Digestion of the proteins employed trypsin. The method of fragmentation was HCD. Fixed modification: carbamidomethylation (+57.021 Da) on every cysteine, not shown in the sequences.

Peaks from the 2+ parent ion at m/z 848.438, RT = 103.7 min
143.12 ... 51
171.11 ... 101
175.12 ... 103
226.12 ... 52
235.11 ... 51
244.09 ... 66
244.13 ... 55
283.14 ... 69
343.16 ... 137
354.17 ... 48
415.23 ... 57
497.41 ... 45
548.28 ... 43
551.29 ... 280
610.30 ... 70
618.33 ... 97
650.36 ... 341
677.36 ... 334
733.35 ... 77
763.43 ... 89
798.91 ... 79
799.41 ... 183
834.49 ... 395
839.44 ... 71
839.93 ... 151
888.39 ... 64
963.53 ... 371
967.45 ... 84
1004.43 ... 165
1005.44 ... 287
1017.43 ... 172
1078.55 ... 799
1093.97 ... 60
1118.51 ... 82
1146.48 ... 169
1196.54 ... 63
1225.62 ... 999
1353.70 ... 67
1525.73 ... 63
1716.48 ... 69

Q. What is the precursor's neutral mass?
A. Subtract 1.00728 from the m/z and multiply the result by 2: 1694.861 Da.

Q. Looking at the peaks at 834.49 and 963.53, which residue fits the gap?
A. The spacing comes out at 129.04. That corresponds to glutamate (E), residue mass 129.04.

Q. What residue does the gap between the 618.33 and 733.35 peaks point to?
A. That is a gap of 115.02, so it matches aspartate (D) (residue mass 115.03).

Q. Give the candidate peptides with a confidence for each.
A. VAGDKFDEAIVNYVR
Estimated confidence: 0.99

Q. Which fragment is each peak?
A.
1225.62,y10+
1078.55,y9+
834.49,y7+
963.53,y8+
650.36,y5+
677.36,y11++
551.29,y4+
839.93,parent-NH3++
343.16,b4+
175.12,y1+
171.11,b2+
618.33,b6+
798.91,y14++
733.35,b7+
839.44,parent-H2O++
1353.70,y11+
244.09,internal AGD
244.13,internal DK
143.12,a2+

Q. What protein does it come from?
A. Cell shape-determining protein MreB (mreB, A0A150WCL3, Bdellovibrio bacteriovorus), residues 191 to 205.

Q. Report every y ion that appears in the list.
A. y1, y4, y5, y7, y8, y9, y10, y11 and y14.